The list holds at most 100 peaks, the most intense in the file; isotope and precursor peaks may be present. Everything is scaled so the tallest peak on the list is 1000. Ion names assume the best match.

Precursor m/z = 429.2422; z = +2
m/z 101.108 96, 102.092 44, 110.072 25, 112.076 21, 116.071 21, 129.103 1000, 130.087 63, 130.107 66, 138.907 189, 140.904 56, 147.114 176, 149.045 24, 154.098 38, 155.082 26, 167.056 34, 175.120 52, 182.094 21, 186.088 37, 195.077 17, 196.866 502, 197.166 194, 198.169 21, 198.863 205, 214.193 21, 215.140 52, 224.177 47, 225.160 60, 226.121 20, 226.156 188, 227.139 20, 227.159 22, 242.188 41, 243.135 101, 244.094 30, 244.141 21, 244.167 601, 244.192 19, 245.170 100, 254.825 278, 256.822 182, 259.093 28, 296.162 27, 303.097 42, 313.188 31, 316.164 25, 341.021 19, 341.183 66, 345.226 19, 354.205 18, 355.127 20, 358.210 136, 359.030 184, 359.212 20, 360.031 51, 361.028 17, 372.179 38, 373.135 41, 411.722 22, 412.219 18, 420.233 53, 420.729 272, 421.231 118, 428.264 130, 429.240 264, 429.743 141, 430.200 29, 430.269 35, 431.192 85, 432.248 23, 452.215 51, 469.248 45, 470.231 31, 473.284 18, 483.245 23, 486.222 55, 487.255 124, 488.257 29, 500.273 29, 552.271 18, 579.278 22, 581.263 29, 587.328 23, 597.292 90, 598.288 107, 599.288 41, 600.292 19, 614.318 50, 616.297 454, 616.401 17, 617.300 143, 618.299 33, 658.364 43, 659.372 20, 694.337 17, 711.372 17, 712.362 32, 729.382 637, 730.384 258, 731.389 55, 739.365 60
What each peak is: 147.114 -> y1 +K | 244.167 -> y2 +P | 358.210 -> y3 +N | 487.255 -> y4 +E | 616.297 -> y5 +E | 729.382 -> y6 +L | 242.188 -> b2 +KL | 500.273 -> b4 +EE | 614.318 -> b5 +N | 711.372 -> b6 +P | 129.103 -> y1-H2O | 130.087 -> y1-NH3 | 226.156 -> y2-H2O | 227.139 -> y2-NH3 | 341.183 -> y3-NH3 | 469.248 -> y4-H2O | 470.231 -> y4-NH3 | 598.288 -> y5-H2O | 712.362 -> y6-NH3 | 224.177 -> b2-H2O | 225.160 -> b2-NH3 | 354.205 -> b3-NH3 | 483.245 -> b4-NH3 | 597.292 -> b5-NH3 | 694.337 -> b6-NH3 | 101.108 -> a1 | 214.193 -> a2 | 420.233 -> p-H2O^2+ | 420.729 -> p-NH3^2+ | 429.240 -> p^2+ | 215.140 -> internal LE-CO | 243.135 -> internal LE | 244.094 -> internal EN | 259.093 -> internal EE | 355.127 -> internal EEN-H2O | 372.179 -> internal LEE | 373.135 -> internal EEN | 486.222 -> internal LEEN | 130.107 -> y1-H2O 13C | 227.159 -> y2-H2O 13C | 244.141 -> internal LE 13C | 245.170 -> y2 13C | 359.212 -> y3 13C | 421.231 -> p-NH3^2+ 13C | 429.743 -> p^2+ 13C | 488.257 -> y4 13C | 599.288 -> y5-H2O 13C | 600.292 -> y5-H2O 13C2 | 617.300 -> y5 13C | 618.299 -> y5 13C2 | 730.384 -> y6 13C | 731.389 -> y6 13C2
Putative peptide: KLEENPK
Confidence: 99%
Mods: none
Molecular formula: C37H64N10O13
Calculated monoisotopic mass: 856.4654 Da
Precursor error: +5.1 ppm
Matched intensity: 67%
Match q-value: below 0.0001
Protein match: Elongation factor 1-alpha 1 (TEF1, P0CY35)
Organism: Candida albicans
Order not fixed by the main ion series: none

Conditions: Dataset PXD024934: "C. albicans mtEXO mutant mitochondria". The sample was obtained from Candida albicans. Protein digestion was performed with trypsin. Mass spectrometer: LTQ Orbitrap Elite. Fragmentation method: HCD.